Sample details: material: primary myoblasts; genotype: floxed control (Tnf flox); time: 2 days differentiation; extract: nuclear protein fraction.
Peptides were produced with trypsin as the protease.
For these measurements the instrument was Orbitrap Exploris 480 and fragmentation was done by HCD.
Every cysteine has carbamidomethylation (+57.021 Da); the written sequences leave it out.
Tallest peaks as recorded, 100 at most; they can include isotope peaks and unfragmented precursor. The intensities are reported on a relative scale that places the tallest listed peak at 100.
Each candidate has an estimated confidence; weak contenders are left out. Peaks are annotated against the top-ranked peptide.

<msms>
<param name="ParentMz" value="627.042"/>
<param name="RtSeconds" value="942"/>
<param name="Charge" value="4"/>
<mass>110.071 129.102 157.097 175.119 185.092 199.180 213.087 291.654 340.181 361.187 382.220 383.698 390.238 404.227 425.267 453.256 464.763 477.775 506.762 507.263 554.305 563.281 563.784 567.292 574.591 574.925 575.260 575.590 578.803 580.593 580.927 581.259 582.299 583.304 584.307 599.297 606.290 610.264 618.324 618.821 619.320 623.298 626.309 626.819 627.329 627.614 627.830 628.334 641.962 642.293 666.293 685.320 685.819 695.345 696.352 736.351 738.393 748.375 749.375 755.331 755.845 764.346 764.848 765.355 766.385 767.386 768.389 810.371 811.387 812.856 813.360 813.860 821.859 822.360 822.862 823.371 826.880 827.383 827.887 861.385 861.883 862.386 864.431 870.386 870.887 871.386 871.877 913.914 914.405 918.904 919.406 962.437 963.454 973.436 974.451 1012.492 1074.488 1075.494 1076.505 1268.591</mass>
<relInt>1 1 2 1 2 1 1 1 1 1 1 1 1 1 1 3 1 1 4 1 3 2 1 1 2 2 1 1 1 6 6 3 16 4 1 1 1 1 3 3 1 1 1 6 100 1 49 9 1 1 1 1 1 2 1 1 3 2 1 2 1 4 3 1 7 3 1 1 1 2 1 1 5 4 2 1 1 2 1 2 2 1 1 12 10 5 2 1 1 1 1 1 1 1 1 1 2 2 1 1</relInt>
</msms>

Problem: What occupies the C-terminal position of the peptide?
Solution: It is arginine (R).

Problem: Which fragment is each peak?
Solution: 175.12 (y1 +R), 404.23 (y3 +TQ), 567.29 (y4 +Y), 695.35 (y5 +Q), 810.37 (y6 +N(+0.98)), 973.44 (y7 +Y), 1074.49 (y8 +T), 685.32 (y11++ +TGH), 764.35 (y13++ +GT), 821.86 (y14++ +D), 870.39 (y15++ +P), 580.59 (y15+++), 913.91 (y16++ +S), 962.44 (y17++ +P), 641.96 (y17+++), 382.22 (b4), 453.26 (b5 +A), 582.30 (b6 +E), 291.65 (b6++), 340.18 (b7++ +P), 766.39 (b8 +S), 383.70 (b8++), 755.33 (y13-H2O++), 812.86 (y14-H2O++), 861.39 (y15-H2O++), 861.88 (y15-NH3++), 748.38 (b8-H2O), 554.31 (a6), 738.39 (a8), 157.10 (PS-CO internal), 185.09 (PS internal), 213.09 (PD internal), 110.07 (H immonium), 580.93 (y15+++ isotope), 581.26 (y15+++ 2nd isotope), 583.30 (b6 isotope), 584.31 (b6 2nd isotope), 642.29 (y17+++ isotope), 685.82 (y11++ isotope), 696.35 (y5 isotope), 749.38 (b8-H2O isotope), 764.85 (y13++ isotope), 765.36 (y13++ 2nd isotope), 767.39 (b8 isotope), 768.39 (b8 2nd isotope), 813.36 (y14-H2O++ isotope), 813.86 (y14-H2O++ 2nd isotope), 822.36 (y14++ isotope), 822.86 (y14++ 2nd isotope), 862.39 (y15-NH3++ isotope), 870.89 (y15++ isotope), 871.39 (y15++ 2nd isotope), 1075.49 (y8 isotope), 1076.51 (y8 2nd isotope)

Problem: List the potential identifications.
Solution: {"RPGAAEPSPDGTTGHTYN(+0.98)QYTQR": 0.99}